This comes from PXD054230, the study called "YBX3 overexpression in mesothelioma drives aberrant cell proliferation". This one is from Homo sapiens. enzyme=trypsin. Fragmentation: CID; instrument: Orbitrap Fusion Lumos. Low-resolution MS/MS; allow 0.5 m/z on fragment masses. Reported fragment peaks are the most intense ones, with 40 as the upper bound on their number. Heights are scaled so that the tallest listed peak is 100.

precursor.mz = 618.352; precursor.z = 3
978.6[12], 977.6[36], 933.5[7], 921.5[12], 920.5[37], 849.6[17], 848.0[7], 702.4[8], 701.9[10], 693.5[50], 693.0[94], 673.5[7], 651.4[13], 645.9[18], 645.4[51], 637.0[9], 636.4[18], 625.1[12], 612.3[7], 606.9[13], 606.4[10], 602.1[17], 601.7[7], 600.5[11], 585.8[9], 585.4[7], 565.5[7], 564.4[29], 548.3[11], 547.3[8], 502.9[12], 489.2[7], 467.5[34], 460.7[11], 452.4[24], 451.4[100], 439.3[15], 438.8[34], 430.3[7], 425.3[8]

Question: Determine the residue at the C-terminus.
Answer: Lysine (K).

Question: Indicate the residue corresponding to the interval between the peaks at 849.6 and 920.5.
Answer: The step is 70.9; alanine (A) has residue mass 71.0 and matches it.

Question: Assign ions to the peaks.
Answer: y1+ +K[+304.2071] 451.4; y2+ +L 564.4; y3+ +S 651.4; y5++ +PQ 438.8; y6+ +G 933.5; y6++ 467.5; y7++ +A 502.9; b2+ +[+304.2071]-LE 547.3; b5+ +C[+57.0215]AA 849.6; b5++ 425.3; b6+ +A 920.5; b6++ 460.7; b7+ +G 977.6; b7++ 489.2; b9++ +PQ 602.1; b10++ +S 645.4; b11++ +L 701.9; b10-H2O++ 636.4; b11-H2O++ 693.0; y1+ 13C 452.4; y2+ 13C 565.5; b6+ 13C 921.5; b7+ 13C 978.6

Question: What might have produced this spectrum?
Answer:
1. [+304.2071]-LEC[+57.0215]AAAGPQSLK[+304.2071] [99%]

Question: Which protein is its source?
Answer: Fibronectin type III domain-containing protein 3B (FNDC3B, Q53EP0), residues 964 to 975.

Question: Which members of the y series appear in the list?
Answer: y1, y2, y3, y5, y6 and y7.

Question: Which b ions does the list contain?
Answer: b2, b5, b6, b7, b9, b10 and b11.

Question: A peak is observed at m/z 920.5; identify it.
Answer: m/z: 920.5 | Ion: b6+ | Description: the first 6 residues (LECAAA), charge 1+